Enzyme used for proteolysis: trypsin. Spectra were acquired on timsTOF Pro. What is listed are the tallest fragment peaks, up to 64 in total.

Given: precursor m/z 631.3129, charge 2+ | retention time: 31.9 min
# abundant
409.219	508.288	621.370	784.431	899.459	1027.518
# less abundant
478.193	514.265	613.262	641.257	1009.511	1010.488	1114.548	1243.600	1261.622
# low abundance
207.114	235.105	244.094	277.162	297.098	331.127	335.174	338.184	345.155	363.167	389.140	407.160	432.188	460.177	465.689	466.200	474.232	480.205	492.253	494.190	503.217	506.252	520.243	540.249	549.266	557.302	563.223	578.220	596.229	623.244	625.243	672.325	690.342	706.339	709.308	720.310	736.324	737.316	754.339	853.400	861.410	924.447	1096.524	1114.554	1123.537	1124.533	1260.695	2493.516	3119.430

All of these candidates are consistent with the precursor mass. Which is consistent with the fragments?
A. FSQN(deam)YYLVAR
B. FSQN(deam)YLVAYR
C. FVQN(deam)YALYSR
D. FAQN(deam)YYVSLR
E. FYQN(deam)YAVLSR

B, peptide FSQN(deam)YLVAYR. Count the b and y ions that match: 10 for A, 16 for B, 1 for C, 1 for D and 1 for E.

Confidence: 0.99
Peaks accounted for:
* 338.184 = y2
* 409.219 = y3
* 508.288 = y4
* 621.370 = y5
* 784.431 = y6
* 899.459 = y7
* 1027.518 = y8
* 514.265 = y8++
* 1114.554 = y9
* 235.105 = b2
* 363.167 = b3
* 478.193 = b4
* 641.257 = b5
* 754.339 = b6
* 853.400 = b7
* 924.447 = b8
* 1010.488 = y8-NH3
* 549.266 = y9-NH3++
* 345.155 = b3-H2O
* 460.177 = b4-H2O
* 623.244 = b5-H2O
* 736.324 = b6-H2O
* 737.316 = b6-NH3
* 207.114 = a2
* 335.174 = a3
* 613.262 = a5
* 1261.622 = prec
* 244.094 = QN(deam) internal
* 331.127 = SQN(deam) internal
* 494.190 = SQN(deam)Y internal
* 520.243 = QN(deam)YL internal